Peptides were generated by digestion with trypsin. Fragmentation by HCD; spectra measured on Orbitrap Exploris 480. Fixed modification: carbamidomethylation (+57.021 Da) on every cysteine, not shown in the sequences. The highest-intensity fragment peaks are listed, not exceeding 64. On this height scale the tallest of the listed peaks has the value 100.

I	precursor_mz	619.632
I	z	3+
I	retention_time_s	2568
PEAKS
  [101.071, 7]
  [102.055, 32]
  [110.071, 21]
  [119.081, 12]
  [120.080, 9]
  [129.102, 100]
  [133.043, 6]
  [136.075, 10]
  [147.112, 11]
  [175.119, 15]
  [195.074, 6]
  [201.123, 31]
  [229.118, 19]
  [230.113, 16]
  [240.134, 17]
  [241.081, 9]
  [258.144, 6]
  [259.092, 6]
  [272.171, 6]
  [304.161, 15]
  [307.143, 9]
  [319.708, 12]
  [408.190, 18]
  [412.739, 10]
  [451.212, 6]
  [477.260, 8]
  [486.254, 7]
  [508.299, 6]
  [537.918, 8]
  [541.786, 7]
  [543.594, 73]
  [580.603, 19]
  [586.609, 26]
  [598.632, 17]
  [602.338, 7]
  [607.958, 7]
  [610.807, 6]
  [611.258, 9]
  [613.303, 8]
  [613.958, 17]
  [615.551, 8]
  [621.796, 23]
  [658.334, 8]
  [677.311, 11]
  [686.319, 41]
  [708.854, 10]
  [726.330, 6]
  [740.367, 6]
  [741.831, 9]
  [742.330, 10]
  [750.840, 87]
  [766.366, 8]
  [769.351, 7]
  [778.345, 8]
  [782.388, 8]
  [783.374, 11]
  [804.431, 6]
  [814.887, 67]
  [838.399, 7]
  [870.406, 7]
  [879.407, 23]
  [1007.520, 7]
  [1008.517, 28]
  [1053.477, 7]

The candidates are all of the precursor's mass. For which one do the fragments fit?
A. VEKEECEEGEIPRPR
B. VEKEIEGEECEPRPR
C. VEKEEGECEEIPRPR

A
In terms of matched b and y ions, the counts are 13 for A, 8 for B and 10 for C.

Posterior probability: 0.99
Identified fragments:
m/z 102.055: E immonium
m/z 133.043: C(cam) immonium
m/z 175.119: y1
m/z 201.123: a2
m/z 229.118: b2
m/z 272.171: y2
m/z 319.708: y5++
m/z 412.739: y7++
m/z 477.260: y8++
m/z 486.254: b4
m/z 508.299: y4-NH3
m/z 541.786: y9++
m/z 543.594: y13+++
m/z 586.609: y14+++
m/z 613.958: parent-NH3+++
m/z 621.796: y10++
m/z 677.311: y11-H2O++
m/z 686.319: y11++
m/z 741.831: y12-H2O++
m/z 742.330: y12-NH3++
m/z 750.840: y12++
m/z 814.887: y13++
m/z 870.406: y14-H2O++
m/z 879.407: y14++